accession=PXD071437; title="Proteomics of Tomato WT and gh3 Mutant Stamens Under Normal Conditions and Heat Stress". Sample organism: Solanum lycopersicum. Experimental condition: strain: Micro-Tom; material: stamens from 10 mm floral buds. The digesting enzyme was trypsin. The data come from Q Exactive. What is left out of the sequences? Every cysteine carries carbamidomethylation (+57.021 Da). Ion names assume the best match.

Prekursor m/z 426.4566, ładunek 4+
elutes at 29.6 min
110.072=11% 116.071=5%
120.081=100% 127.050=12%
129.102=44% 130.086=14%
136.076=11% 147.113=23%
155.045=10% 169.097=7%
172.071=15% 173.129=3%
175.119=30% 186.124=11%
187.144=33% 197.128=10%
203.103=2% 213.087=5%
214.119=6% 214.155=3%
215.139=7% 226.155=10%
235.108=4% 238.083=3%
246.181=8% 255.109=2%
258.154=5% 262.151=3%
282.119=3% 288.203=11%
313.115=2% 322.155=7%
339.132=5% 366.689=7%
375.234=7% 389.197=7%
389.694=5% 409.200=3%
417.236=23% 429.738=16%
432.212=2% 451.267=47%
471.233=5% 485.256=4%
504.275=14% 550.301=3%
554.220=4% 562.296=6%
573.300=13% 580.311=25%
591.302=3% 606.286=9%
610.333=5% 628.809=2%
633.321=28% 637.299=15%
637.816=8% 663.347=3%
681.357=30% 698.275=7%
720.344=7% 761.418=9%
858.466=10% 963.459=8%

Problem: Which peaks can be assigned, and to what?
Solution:
  110.072 imm. H
  120.081 imm. F
  175.119 y1
  262.151 y2
  282.119 GSH internal
  375.234 y3
  429.738 y7++
  471.233 y12+++
  485.256 y8-H2O++
  504.275 y4
  628.809 y11-H2O++
  633.321 y5
  637.816 y11++
  761.418 y6
  858.466 y7

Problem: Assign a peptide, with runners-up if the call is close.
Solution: FGSHGTEEPKEEISR 99%